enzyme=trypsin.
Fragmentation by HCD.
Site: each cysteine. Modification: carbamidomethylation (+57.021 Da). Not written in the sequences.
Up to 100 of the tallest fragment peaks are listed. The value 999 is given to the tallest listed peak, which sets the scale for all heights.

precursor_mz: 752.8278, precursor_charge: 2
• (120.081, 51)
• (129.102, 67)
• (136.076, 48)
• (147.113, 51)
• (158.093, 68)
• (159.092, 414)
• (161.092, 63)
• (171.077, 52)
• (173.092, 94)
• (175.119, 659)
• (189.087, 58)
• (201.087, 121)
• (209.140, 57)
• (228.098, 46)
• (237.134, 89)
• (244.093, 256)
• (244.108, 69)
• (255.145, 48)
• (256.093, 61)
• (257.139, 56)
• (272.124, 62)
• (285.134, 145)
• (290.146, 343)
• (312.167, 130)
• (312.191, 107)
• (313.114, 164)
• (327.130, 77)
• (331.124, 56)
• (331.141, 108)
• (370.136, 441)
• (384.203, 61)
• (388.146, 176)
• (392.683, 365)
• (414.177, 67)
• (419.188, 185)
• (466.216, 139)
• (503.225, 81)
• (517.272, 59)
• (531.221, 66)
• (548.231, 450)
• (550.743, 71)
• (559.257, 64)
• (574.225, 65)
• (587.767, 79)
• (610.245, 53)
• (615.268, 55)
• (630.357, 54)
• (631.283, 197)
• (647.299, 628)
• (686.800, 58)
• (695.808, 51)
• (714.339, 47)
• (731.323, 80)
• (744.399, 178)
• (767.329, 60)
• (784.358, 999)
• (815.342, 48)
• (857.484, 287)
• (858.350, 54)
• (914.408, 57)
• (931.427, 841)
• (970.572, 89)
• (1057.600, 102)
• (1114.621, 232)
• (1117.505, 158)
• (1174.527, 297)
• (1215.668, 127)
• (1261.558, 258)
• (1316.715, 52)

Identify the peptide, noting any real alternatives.
1) [Carbamyl]-AESGWFHVEEDR - almost certain

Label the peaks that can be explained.
y6 (784.36), y7 (931.43), y1 (175.12), y5 (647.30), y4 (548.23), b4-H2O (370.14), immonium W (159.09), y6^2+ (392.68), y2 (290.15), y9 (1174.53), y10 (1261.56), b2 (244.09), y10^2+ (631.28), y3 (419.19), b4 (388.15), b3-H2O (313.11), y8 (1117.51), int(FH) (285.13), y7^2+ (466.22), int(SGW) (331.14), int(HV) (237.13), y9^2+ (587.77), y8-NH3^2+ (550.74), int(GW) (244.11), y1-NH3 (158.09), b5 (574.23), y8^2+ (559.26), int(FHV) (384.20), y6-NH3 (767.33), y11-H2O^2+ (686.80), y7-NH3 (914.41), int(HV-CO) (209.14), int(FH-CO) (257.14), b3 (331.12), b7 (858.35), immonium F (120.08), y11^2+ (695.81)

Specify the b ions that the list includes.
b2, b3, b4, b5 and b7.

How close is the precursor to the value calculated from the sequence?
m/z calculated: 752.8262. Resulting error: +2.1 ppm.